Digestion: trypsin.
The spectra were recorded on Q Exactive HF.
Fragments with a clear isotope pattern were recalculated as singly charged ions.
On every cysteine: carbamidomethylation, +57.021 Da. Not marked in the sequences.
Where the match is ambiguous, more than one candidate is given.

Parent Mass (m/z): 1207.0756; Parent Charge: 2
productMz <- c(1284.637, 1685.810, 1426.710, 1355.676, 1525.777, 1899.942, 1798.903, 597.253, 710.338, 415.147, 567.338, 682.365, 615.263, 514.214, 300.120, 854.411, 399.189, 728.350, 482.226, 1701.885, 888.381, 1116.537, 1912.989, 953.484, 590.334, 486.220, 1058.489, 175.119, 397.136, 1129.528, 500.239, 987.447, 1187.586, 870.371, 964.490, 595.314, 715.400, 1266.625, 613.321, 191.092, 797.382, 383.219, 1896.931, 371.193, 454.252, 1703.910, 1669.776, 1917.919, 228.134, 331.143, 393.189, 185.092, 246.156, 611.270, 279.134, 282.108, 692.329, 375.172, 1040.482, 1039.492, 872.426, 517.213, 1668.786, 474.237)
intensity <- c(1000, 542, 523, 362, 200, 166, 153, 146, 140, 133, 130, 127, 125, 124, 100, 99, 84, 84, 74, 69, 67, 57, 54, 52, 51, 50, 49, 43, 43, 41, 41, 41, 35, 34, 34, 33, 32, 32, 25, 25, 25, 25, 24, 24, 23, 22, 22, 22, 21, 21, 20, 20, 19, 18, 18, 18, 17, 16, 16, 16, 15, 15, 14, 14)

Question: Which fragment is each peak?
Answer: 175.119 [y1], 185.092 [a2], 246.156 [y2], 282.108 [b3-H2O], 300.120 [b3], 331.143 [int. CVA], 375.172 [int. TIC], 383.219 [y3], 397.136 [b4-H2O], 399.189 [int. PSDV], 415.147 [b4], 454.252 [y4], 474.237 [int. VTIC], 486.220 [a5], 500.239 [int. PSDVT], 514.214 [b5], 567.338 [y5], 597.253 [b6-H2O], 613.321 [int. PSDVTI], 615.263 [b6], 682.365 [y6], 710.338 [b7-H2O], 728.350 [b7], 797.382 [y7], 854.411 [y8], 870.371 [b8-H2O], 888.381 [b8], 953.484 [y9], 987.447 [b9], 1040.482 [b10-H2O], 1058.489 [b10], 1116.537 [y10], 1129.528 [b11], 1187.586 [y11], 1266.625 [y12-H2O], 1284.637 [y12], 1355.676 [y13], 1426.710 [y14], 1525.777 [y15], 1668.786 [y16-NH3], 1669.776 [y16-NH3 13C], 1685.810 [y16], 1798.903 [y17], 1899.942 [y18]

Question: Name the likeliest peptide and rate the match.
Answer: DPSDVTICVAAPAYVGDDLAHAR [confident]

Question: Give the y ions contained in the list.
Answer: y1, y2, y3, y4, y5, y6, y7, y8, y9, y10, y11, y12, y13, y14, y15, y16, y17 and y18.

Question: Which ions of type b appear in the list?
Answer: b3, b4, b5, b6, b7, b8, b9, b10 and b11.

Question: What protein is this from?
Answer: F420-dependent glucose-6-phosphate dehydrogenase (fgd3, A0ABY3YWT6), residues 195 to 217.

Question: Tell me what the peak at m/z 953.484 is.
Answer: The ion observed at m/z 953.484 is y9. It represents the last 9 residues (VGDDLAHAR), charge 1+.